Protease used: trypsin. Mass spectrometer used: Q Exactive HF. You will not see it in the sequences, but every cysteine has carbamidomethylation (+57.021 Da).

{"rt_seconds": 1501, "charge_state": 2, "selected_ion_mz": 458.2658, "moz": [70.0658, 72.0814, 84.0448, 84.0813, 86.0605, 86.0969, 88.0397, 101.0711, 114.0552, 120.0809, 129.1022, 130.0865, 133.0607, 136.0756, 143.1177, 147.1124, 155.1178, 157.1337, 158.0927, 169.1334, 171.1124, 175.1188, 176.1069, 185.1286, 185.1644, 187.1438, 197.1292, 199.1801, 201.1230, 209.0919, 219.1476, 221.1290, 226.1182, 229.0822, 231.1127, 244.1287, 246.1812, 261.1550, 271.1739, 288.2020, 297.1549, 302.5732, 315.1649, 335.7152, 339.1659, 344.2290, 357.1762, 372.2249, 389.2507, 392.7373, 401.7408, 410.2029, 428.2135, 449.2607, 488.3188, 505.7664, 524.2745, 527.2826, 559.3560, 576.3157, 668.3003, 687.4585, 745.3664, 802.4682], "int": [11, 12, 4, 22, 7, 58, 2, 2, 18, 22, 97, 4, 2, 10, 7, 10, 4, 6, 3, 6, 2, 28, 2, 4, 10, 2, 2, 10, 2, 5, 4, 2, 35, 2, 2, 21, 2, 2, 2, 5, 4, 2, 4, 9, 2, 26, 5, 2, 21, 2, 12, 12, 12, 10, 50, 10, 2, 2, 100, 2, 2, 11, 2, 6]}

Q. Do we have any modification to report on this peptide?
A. Yes. Present: acetylation on the N-terminus.

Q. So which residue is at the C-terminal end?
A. Arginine (R).

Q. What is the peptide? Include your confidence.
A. (+42.01)-ADKAVTIR (secure, 99%)

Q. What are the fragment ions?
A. y5+ at 559.3560, L/I immonium at 86.0969, y4+ at 488.3188, y1+ at 175.1188, y6++ at 344.2290, K-NH3 immonium at 84.0813, y3+ at 389.2507, int. DK at 244.1287, b1+ at 114.0552, b4+ at 428.2135, y7++ at 401.7408, b4-H2O+ at 410.2029, V immonium at 72.0814, precursor-H2O++ at 449.2607, y6-NH3++ at 335.7152, int. AV-CO at 143.1177, a1+ at 86.0605, b3+ at 357.1762, y2+ at 288.2020, int. DKA at 315.1649, y1-NH3+ at 158.0927, b3-H2O+ at 339.1659, y3-NH3+ at 372.2249, D immonium at 88.0397, y7-H2O++ at 392.7373, int. AV at 171.1124, int. VT at 201.1230, y2-NH3+ at 271.1739, b2+ at 229.0822, b5+ at 527.2826

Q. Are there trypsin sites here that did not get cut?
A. Missed cleavage count: 1; located after K3.

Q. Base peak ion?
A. m/z 559.3560 is identified as y5+, representing the last 5 residues (AVTIR), charge 1+.